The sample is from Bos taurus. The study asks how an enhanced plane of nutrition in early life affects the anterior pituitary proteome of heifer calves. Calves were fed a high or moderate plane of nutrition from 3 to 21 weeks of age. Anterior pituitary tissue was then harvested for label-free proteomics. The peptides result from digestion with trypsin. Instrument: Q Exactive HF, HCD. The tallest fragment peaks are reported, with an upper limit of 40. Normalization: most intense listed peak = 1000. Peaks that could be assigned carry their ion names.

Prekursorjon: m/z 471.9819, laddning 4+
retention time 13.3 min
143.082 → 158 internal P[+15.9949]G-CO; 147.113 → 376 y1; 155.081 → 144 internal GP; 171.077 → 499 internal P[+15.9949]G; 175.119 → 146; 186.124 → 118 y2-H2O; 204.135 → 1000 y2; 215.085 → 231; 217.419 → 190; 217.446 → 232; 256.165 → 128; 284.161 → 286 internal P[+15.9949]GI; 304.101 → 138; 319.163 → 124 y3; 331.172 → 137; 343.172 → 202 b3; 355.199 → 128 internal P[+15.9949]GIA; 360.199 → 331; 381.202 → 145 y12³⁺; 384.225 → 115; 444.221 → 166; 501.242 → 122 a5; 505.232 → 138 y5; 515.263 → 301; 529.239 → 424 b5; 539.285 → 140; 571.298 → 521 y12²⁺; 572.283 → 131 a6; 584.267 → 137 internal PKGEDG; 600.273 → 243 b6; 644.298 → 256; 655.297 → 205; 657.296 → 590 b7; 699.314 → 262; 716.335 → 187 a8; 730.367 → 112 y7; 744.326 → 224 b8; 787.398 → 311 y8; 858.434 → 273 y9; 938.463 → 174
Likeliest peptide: GERGEAGSP[+15.9949]GIAGPKGEDGK
Assignment confidence: leaning, 70%
Runners-up: another sequence or form (doubtful, 30%)
Observed mass: 1883.898 Da